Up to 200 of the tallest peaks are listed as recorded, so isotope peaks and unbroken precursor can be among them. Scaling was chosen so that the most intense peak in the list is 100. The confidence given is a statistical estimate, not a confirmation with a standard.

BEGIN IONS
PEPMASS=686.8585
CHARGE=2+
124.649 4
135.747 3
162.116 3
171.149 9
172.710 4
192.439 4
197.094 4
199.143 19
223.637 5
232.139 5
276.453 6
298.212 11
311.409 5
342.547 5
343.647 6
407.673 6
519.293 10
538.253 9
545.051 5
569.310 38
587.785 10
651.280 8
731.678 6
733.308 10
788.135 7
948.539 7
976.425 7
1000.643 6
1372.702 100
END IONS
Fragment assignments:
232.139  y2 +GR
733.308  y7
976.425  y9 +DK
538.253  y10^2+ +V
587.785  y11^2+ +V
199.143  b2 +VV
298.212  b3 +V
171.149  a2
1372.702  precursor
Candidate peptides: {"VVVVDKGDEAEGR": "90%"}
Mods: none
Elemental formula: C57H97N17O22
Monoisotopic mass: 1371.6994 Da
Precursor mass error: +2.2 ppm
Matched intensity: 56%
Bond coverage: 5 of 12
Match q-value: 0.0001

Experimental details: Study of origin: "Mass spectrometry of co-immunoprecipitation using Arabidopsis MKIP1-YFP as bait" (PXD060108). The material is from Arabidopsis thaliana. Sample details: strain: Col-0; extract: anti-YFP co-immunoprecipitate. enzyme=trypsin. The spectra were recorded on Q Exactive. Fragments with a clear isotope pattern were recalculated as singly charged ions.